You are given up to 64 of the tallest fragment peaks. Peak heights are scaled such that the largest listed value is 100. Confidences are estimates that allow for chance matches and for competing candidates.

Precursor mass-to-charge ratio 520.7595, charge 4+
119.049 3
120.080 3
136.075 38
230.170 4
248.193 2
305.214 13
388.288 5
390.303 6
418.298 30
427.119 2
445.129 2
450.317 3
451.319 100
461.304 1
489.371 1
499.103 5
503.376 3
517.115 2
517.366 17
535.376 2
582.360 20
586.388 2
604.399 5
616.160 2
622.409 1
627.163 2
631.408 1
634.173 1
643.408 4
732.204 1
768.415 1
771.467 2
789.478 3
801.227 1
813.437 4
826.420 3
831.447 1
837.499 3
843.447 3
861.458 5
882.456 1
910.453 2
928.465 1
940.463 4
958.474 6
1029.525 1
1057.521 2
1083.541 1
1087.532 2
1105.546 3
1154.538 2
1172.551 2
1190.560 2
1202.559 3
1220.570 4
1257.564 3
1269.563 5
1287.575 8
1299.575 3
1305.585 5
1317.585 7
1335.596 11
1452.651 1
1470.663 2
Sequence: (tmtpro)-LVSSENFDDYMK(tmtpro) + an aluminium ion in place of three protons (+23.958 Da) (site open)
How sure: 0.90
Not ruled out: none in contention
Source protein: Fatty acid-binding protein, adipocyte (Fabp4, P04117) | Location: 11-22 | Precursor neutral mass: 2079.009 Da
Peaks accounted for: 451.319 y1; 136.075 Y immonium; 418.298 b1; 582.360 y2; 517.366 b2; 305.214 intact tag; 1335.596 b9; 1317.585 b9-H2O; 390.303 a1; 958.474 b6; 604.399 b3; 1220.570 b8; 940.463 b6-H2O; 826.420 b5-H2O; 120.080 F immonium; 1202.559 b8-H2O; 1105.546 b7; 586.388 b3-H2O; 1087.532 b7-H2O; 489.371 a2

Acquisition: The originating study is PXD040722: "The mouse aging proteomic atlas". Organism: Mus musculus. Conditions of this sample: strain: C57BL/6J; genotype: wild type; mixed in run: ages 6, 15, 24 and 30 months. Digestion was done with trypsin. The data come from Orbitrap Fusion Lumos.